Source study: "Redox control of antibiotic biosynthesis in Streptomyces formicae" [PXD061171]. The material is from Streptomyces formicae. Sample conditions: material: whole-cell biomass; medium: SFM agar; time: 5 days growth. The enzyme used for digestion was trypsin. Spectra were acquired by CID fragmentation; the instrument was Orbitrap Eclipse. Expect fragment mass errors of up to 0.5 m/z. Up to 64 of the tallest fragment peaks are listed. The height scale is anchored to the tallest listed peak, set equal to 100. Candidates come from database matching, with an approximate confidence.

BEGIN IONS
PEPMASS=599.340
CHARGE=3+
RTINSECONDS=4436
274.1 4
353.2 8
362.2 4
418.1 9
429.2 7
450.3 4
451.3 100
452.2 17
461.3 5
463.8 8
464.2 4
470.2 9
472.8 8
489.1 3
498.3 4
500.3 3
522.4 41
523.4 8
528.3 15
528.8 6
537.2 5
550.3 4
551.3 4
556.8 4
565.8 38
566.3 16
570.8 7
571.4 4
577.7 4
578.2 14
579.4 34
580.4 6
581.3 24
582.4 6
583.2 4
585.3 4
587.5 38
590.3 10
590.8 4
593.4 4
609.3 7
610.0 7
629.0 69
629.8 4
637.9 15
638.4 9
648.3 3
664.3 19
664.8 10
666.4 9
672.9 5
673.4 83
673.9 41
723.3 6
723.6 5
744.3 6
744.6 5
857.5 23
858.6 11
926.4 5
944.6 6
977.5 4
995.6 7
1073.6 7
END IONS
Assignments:
353.2  y(5)-H2O++
362.2  y(5)++
451.3  y(1)
452.2  y(1) isotope
470.2  y(7)++
472.8  b(5)++
522.4  y(2)
523.4  y(2) isotope
528.3  b(6)-H2O++
565.8  b(7)++
579.4  y(3)
580.4  y(3) isotope
629.0  b(9)-H2O++
637.9  b(9)++
664.3  b(10)-H2O++
664.8  y(10)++
666.4  y(4)
673.4  b(10)++
857.5  b(4)
858.6  b(4) isotope
944.6  b(5)
1073.6  b(6)
Proposed peptide: [TMTpro]-YYLLSEGSGAK[TMTpro]
Estimated confidence: very high
Theoretical neutral mass: 1795.0013 Da
Matched intensity: 62%
Bond coverage: 8 of 10
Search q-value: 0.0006
Neutral mass: 1794.998 Da
Specificity: one end was not made by the enzyme
Residues the ladder does not order: Y2-L4